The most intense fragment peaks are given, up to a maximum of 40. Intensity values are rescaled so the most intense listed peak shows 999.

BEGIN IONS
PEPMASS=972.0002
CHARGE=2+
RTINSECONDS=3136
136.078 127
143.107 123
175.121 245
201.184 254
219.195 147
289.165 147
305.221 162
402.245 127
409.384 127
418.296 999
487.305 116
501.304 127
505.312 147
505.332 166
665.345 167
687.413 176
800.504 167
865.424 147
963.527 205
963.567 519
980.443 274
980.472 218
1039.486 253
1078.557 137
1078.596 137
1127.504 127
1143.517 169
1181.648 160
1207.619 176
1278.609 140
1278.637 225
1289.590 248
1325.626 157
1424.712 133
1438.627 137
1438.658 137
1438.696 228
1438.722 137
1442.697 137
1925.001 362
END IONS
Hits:
  [+304.2054]-LSC[+57.0215]AEDYLSVVLNR 0.99
PTMs: an iTRAQ 8-plex tag on the N-terminus and carbamidomethylation on C3
Theoretical neutral mass: 1942.0137 Da
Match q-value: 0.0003
Protein: Albumin (ALB, P49064)
Observed mass: 1941.986 Da
Ions assigned:
- Imm-Y, 136.078
- y1+, 175.121
- y2+, 289.165
- y3+, 402.245
- b1+, 418.296
- b2+, 505.332
- y6+, 687.413
- y7+, 800.504
- b5+, 865.424
- y8+, 963.567
- b6+, 980.472
- y9+, 1078.596
- b7+, 1143.517
- y10+, 1207.619
- b9-H2O+, 1325.626
- b10-H2O+, 1424.712
- y12+, 1438.696
- b10+, 1442.697

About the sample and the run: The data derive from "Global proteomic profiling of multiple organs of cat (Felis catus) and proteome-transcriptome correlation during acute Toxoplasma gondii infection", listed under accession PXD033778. This sample is of Felis catus origin. Sample details: time: 7 days post-infection. The protease here was trypsin. The instrument used was TripleTOF 5600.